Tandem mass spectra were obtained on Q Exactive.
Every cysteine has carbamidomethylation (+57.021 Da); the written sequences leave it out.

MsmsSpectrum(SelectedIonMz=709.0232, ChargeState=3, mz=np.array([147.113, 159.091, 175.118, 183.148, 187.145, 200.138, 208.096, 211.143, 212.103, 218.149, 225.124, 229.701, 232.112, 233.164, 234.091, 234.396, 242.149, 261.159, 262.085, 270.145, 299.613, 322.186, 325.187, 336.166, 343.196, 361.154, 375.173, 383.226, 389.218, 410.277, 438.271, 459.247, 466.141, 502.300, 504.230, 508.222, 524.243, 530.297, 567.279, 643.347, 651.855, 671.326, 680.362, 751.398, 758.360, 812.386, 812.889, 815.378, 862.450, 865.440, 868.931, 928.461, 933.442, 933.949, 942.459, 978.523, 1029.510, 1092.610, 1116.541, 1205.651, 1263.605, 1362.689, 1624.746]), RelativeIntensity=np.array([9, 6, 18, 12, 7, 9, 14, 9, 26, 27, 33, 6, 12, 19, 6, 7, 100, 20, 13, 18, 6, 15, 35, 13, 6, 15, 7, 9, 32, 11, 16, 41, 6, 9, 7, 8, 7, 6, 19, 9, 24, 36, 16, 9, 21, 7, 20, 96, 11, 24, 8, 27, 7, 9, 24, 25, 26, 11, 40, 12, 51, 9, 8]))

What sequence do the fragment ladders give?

Precursor m/z 709.0232, charge 3+, neutral mass 2124.048 Da.

Stepping through the y ions from the C-terminus, beginning from water plus a proton (19.018):
y1 175.118: +156.100 = R
y2 322.186: +147.068 = F
y3 459.247: +137.061 = H
y5 671.326: +212.079 = possibly D + P (order not shown)
y6 758.360: +87.034 = S
y7 815.378: +57.018 = G
y8 928.461: +113.083 = L/I
y9 1029.510: +101.049 = T
y10 1116.541: +87.031 = S
y11 1263.605: +147.064 = F
y12 1362.689: +99.084 = V
Intact peptide (MH+) less the final y ion: 762.37 = a gap that this step does not resolve

b ladder (N-terminus first), start = proton (1.007):
b2 242.149: +241.142 = possibly L/I + Q (order not shown)
b3 389.218: +147.069 = F
b4 502.300: +113.082 = L/I
b ion 862.450: +360.150 = a gap that this step does not resolve

Across the two ladders, b 502.300 to the complement of y 1362.689: 261.07 = possibly C(+57.02) + T, or M(+15.99) + N (order not shown)

Result: <gap 241.142>FL<gap 261.07>VFSTLGS<gap 212.079>HFR, incomplete where a mass is shown. L is written for L/I.

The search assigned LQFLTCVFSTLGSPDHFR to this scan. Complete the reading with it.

Gap 241.142 -> LQ (241.143)
Gap 261.07 -> TC(cam) (261.078)
Gap 212.079 -> PD (212.080)
Calculated mass 2124.046 Da; observed 2124.048 Da.

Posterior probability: 99%
Assigned peaks:
175.118 → y1
225.124 → b2-NH3
233.164 → int(FL-CO)
234.091 → int(TC-CO)
242.149 → b2
261.159 → int(FL)
262.085 → int(TC)
322.186 → y2
336.166 → y5++
361.154 → int(TCV)
375.173 → int(LTC)
389.218 → b3
459.247 → y3
502.300 → b4
508.222 → int(TCVF)
671.326 → y5
758.360 → y6
812.386 → y14++
815.378 → y7
862.450 → b7
868.931 → y15++
928.461 → y8
933.442 → y16-H2O++
933.949 → y16-NH3++
942.459 → y16++
1029.510 → y9
1116.541 → y10
1263.605 → y11
1362.689 → y12